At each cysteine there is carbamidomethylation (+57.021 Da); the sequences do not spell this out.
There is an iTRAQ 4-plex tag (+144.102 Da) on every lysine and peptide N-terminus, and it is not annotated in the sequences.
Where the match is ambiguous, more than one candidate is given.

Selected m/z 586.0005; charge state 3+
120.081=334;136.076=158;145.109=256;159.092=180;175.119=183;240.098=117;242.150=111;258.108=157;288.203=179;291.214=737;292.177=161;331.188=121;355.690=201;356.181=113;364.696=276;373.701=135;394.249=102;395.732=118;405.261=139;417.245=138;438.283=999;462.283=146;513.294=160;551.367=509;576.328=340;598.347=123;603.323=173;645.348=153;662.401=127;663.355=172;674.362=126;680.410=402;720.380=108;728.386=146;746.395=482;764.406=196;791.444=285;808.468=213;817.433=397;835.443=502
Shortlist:
1) FIGNSTAIQELFK: 99%
Mods: only the fixed ones; Elemental formula: C76[13C]6H130N18[15N]2O22; Bond coverage: 12 of 12; Residues whose order the peaks leave open: none
Annotated peaks:
  438.283 y2+
  291.214 y1+
  551.367 y3+
  835.443 b7+
  746.395 b6-H2O+
  680.410 y4+
  817.433 b7-H2O+
  576.328 b4+
  120.081 immonium F
  791.444 y5-NH3+
  145.109 tag ion
  808.468 y5+
  764.406 b6+
  663.355 b5+
  292.177 b1+
  258.108 int QE
  645.348 b5-H2O+
  462.283 b3+
  405.261 b2+
  662.401 y4-H2O+
  395.732 y5-H2O++
  240.098 int QE-H2O
  242.150 int IQ

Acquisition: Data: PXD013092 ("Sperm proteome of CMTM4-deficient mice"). Source organism: Mus musculus. Sample conditions: material: sperm; itraq mix: Cmtm4 knockout and wild type. The protease here was trypsin. Spectra were acquired on Q Exactive.